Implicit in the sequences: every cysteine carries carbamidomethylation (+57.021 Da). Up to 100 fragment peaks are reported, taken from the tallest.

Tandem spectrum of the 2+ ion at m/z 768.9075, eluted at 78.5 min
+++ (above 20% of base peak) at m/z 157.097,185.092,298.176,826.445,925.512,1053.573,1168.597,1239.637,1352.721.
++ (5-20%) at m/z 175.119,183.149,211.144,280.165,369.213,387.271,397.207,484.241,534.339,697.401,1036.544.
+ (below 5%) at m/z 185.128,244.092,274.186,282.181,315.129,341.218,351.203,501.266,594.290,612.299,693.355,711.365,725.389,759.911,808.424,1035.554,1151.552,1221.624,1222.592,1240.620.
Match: SPIADQVEYFLVR
Confidence: 99%
Modifications: none | Chemical formula: C71H109N17O21 | Precursor mass error: +1.3 ppm | Intensity explained: 97% | Cleavages seen: 12 of 12 | Precursor neutral mass: 1535.800 Da
Assigned peaks: [(1239.637, "y10"), (1168.597, "y9"), (826.445, "y6"), (1053.573, "y8"), (925.512, "y7"), (185.092, "b2"), (157.097, "a2"), (1352.721, "y11"), (298.176, "b3"), (697.401, "y5"), (369.213, "b4"), (183.149, "internal-PI-CO"), (280.165, "b3-H2O"), (1036.544, "y8-NH3"), (175.119, "y1"), (484.241, "b5"), (534.339, "y4"), (211.144, "internal-PI"), (397.207, "internal-PIAD"), (387.271, "y3"), (1035.554, "y8-H2O"), (612.299, "b6"), (282.181, "internal-PIA"), (274.186, "y2"), (725.389, "y12 2+"), (341.218, "a4"), (185.128, "internal-IA"), (351.203, "b4-H2O"), (315.129, "internal-ADQ"), (244.092, "internal-DQ"), (594.290, "b6-H2O"), (1221.624, "y10-H2O"), (711.365, "b7"), (693.355, "b7-H2O")]

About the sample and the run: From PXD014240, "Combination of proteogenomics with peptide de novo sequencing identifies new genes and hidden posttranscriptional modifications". organism=Sordaria macrospora. The sample: strain: R19027 (wild type); genotype: wild type; genome: PRJNA391581; material: mycelium; time: 7 days; medium: BMM liquid medium; method: trypsin digestion, pH 8. Protease used: trypsin.